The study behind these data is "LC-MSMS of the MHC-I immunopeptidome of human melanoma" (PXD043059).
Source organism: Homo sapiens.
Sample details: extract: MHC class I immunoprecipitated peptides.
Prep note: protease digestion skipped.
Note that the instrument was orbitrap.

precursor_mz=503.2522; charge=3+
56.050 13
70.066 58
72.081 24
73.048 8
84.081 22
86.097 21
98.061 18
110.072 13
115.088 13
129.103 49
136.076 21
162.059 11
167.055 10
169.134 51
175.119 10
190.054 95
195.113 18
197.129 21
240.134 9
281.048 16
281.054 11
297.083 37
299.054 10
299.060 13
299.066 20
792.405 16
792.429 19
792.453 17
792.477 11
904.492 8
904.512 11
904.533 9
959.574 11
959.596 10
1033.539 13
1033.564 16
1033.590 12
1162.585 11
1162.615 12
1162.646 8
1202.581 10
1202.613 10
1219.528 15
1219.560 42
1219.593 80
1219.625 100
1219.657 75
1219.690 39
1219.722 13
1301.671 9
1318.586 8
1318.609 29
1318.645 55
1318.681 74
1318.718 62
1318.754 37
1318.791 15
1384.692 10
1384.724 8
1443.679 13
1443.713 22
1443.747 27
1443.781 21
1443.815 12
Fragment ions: [(175.119, "y1"), (904.512, "y7"), (1033.564, "y8"), (1162.585, "y9"), (1219.625, "y10"), (1318.681, "y11"), (190.054, "b1"), (1219.593, "b10"), (1202.581, "y10-NH3"), (1301.671, "y11-NH3"), (162.059, "a1"), (72.081, "Imm-V"), (84.081, "Imm-K-NH3"), (86.097, "Imm-L/I")]
Best hit: (ac)-M(ox)VGEEKMSLRNR
How sure: 95%
Elemental formula: C60H106N20O21S2
Precursor mass error: +4.3 ppm
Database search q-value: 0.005
Precursor neutral mass: 1506.735 Da
Order taken from the database: K6-R10